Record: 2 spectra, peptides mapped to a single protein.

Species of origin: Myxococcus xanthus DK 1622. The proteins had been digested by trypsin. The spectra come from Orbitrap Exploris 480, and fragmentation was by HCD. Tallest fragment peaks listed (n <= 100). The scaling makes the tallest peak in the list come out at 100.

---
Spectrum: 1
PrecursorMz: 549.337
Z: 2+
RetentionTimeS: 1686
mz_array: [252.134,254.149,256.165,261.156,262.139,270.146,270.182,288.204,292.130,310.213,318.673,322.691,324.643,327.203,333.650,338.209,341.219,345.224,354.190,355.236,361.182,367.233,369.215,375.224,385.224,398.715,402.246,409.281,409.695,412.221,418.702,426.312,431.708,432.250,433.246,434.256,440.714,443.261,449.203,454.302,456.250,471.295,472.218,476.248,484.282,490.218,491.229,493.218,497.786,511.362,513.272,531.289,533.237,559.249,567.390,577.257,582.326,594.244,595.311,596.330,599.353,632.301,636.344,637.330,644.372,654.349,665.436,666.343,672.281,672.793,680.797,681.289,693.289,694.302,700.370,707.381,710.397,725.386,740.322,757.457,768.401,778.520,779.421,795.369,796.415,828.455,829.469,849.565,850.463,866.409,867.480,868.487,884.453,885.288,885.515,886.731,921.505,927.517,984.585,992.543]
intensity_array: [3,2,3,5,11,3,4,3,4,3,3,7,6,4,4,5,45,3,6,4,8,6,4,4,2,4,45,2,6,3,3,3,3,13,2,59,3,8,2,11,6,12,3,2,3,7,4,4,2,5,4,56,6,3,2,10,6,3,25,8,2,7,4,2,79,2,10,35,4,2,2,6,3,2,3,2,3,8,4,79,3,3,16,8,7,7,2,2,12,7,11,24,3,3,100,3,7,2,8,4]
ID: LVQLLEGGLR (99%)
Ion assignments: 288.204: y2; 345.224: y3; 402.246: y4; 531.289: y5; 644.372: y6; 322.691: y6 2+; 757.457: y7; 885.515: y8; 443.261: y8 2+; 984.585: y9; 341.219: b3; 454.302: b4; 567.390: b5; 385.224: y4-NH3; 868.487: y8-NH3; 434.256: y8-H2O 2+; 484.282: y9-NH3 2+; 355.236: int. QLL
Another precursor seems to contribute: IVNEPTAAALAYGLDK [z=3] - 262.139: y2; 327.203: b3; 375.224: y3; 595.311: y5; 654.349: b6; 666.343: y6; 725.386: b7; 796.415: b8; 850.463: y8; 921.505: y9; 992.543: y10

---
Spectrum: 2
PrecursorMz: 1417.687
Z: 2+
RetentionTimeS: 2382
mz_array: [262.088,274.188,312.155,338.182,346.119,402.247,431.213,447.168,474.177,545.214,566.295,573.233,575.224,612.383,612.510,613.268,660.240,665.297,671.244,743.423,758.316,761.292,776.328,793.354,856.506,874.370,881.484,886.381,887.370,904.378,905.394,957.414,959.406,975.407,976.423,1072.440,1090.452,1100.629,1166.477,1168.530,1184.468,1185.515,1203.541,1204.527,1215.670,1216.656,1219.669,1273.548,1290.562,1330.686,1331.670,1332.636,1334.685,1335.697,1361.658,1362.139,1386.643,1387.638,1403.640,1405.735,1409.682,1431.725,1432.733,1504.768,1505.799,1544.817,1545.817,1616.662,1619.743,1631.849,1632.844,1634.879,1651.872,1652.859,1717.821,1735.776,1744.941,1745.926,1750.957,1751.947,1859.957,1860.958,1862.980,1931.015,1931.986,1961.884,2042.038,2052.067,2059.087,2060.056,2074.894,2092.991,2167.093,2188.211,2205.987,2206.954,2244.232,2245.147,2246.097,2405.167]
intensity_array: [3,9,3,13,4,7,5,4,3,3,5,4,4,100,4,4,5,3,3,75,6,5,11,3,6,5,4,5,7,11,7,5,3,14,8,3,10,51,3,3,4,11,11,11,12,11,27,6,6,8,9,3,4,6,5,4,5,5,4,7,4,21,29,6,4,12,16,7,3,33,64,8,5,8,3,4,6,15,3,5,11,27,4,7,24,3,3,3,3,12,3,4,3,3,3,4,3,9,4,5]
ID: DTLTC[+57.0215]GQQADISLTDDPFIMPLQVR (99%)
Ion assignments: 274.188: y2; 402.247: y3; 612.383: y5; 743.423: y6; 856.506: y7; 1100.629: y9; 1215.670: y10; 1330.686: y11; 1431.725: y12; 1544.817: y13; 1631.849: y14; 1744.941: y15; 1859.957: y16; 1931.015: y17; 2059.087: y18; 431.213: b4; 776.328: b7; 904.378: b8; 975.407: b9; 1090.452: b10; 1203.541: b11; 1290.562: b12; 1403.640: b13; 1619.743: b15; 2042.038: y18-NH3; 312.155: b3-H2O; 573.233: b5-H2O; 758.316: b7-H2O; 886.381: b8-H2O; 887.370: b8-NH3; 957.414: b9-H2O; 1072.440: b10-H2O; 1185.515: b11-H2O; 1273.548: b12-NH3; 1386.643: b13-NH3; 2074.894: b19-NH3; 2205.987: b20-NH3; 262.088: int. TC[+57.0215]; 346.119: int. C[+57.0215]GQ; 447.168: int. TC[+57.0215]GQ; 474.177: int. C[+57.0215]GQQ; 1387.638: b13-NH3 13C; 1432.733: y12 13C; 1545.817: y13 13C; 1632.844: y14 13C

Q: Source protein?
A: FHA domain protein (MXAN_3201, Q1D7H1).

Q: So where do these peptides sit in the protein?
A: DTLTCGQQADISLTDDPFIMPLQVR (66-90), LVQLLEGGLR (161-170).

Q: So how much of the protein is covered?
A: Covered residues: 35/255 (14%).